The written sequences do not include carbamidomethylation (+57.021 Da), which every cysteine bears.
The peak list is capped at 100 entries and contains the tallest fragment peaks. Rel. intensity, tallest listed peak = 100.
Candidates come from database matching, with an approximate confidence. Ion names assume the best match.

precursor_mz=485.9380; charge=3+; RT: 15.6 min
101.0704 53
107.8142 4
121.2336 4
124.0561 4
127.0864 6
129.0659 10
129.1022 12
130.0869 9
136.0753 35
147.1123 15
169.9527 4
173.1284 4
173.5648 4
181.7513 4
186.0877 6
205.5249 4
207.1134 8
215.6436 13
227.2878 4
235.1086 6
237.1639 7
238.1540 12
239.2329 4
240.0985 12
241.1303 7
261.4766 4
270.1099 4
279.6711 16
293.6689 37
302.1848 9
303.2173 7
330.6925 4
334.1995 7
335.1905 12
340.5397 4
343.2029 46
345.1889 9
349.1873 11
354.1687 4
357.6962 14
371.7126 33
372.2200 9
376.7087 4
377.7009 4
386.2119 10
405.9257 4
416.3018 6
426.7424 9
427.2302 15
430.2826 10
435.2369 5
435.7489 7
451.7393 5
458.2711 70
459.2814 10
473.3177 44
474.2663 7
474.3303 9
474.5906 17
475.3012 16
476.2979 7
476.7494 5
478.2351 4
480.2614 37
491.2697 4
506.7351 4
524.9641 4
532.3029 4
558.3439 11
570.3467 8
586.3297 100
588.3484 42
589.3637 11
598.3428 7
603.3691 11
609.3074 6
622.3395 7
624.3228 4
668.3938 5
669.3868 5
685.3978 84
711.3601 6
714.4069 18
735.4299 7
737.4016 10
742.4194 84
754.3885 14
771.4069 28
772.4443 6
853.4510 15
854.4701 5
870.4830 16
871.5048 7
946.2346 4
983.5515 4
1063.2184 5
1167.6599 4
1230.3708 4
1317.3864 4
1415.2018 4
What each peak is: y_1 +K (147.1123); y_2 +R (303.2173); y_3 +L (416.3018); y_4 +G (473.3177); y_4 2+ (237.1639); y_5 +D (588.3484); y_6 +P (685.3978); y_6 2+ (343.2029); y_7 +G (742.4194); y_7 2+ (371.7126); y_8 +Q (870.4830); y_8 2+ (435.7489); b_3 +TRS (345.1889); b_4 +L (458.2711); b_5 +Q (586.3297); b_5 2+ (293.6689); b_6 2+ +Q (357.6962); b_7 +G (771.4069); b_7 2+ (386.2119); y_1-H2O (129.1022); y_1-NH3 (130.0869); y_5-H2O (570.3467); y_6-H2O 2+ (334.1995); y_8-NH3 (853.4510); y_8-H2O 2+ (426.7424); y_8-NH3 2+ (427.2302); b_2-NH3 (241.1303); b_6-NH3 2+ (349.1873); b_7-NH3 (754.3885); b_7-NH3 2+ (377.7009); parent-NH3 3+ (480.2614); internal QG (186.0877); internal GPD (270.1099); immonium Q (101.0704)
Plausible peptides:
#1 TRSLQQGPDGLRK (prob. 99%)
Calculated monoisotopic mass: 1454.7954 Da; Precursor error: -2.2 ppm; Protein's organism: Homo sapiens; Measured neutral mass: 1454.792 Da; Stretches of unproven order: T1-S3

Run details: Derived from Homo sapiens. The peptides come from proteins digested with trypsin. For these spectra the fragmentation method was HCD.